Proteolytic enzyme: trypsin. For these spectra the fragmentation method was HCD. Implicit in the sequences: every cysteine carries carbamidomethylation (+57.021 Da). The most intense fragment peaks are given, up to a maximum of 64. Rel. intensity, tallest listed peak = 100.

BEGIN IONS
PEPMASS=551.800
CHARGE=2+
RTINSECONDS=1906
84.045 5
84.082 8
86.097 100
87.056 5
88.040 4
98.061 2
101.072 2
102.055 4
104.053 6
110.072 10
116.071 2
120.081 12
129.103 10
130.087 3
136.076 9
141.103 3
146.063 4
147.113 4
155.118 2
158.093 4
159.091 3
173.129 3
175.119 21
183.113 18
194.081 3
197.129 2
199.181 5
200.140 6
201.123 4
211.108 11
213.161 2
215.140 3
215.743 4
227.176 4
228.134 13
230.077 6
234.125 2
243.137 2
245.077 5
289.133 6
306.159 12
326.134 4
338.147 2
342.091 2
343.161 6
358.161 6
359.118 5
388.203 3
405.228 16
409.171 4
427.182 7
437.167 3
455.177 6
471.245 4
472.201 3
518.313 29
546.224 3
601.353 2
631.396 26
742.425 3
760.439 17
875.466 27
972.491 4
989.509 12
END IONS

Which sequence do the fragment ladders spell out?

Neutral mass 1101.585 Da (precursor m/z 551.800, 2+).

y ladder, starting at 19.018 for water plus a proton, read from the C-terminus:
y1 175.119: +156.101 = R
y2 306.159: +131.040 = M
y3 405.228: +99.069 = V
y4 518.313: +113.085 = L/I
y5 631.396: +113.083 = L/I
y6 760.439: +129.043 = E
y7 875.466: +115.027 = D
y8 989.509: +114.043 = N
Last y ion to MH+: 113.08 = L/I

b series, read from the N-terminus, beginning at a proton (1.007):
b2 228.134: +227.127 = a gap that fits A + R, or L/I + N, or Q + V (order open)
b3 343.161: +115.027 = D
b4 472.201: +129.040 = E

Calculated mass 1101.585 Da; matched peptide LNDELLVMR. The steps do not tell L from I, so the letters chosen there are not shown by the ladders.

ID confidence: 99%
Peak assignments: y1 175.119 | y2 306.159 | y3 405.228 | y4 518.313 | y5 631.396 | y6 760.439 | y7 875.466 | y8 989.509 | b2 228.134 | b3 343.161 | b4 472.201 | y1-NH3 158.093 | y2-NH3 289.133 | y3-NH3 388.203 | y6-H2O 742.425 | y8-NH3 972.491 | b2-NH3 211.108 | b3-NH3 326.134 | b4-NH3 455.177 | a2 200.140 | internal LL-CO 199.181 | internal LV 213.161 | internal LL 227.176 | internal ND 230.077 | internal DE 245.077 | internal DEL 358.161 | internal NDE 359.118 | internal DELL 471.245 | imm(E-H2O) 84.045 | imm(L/I) 86.097 | imm(N) 87.056 | imm(D) 88.040 | imm(E) 102.055 | imm(M) 104.053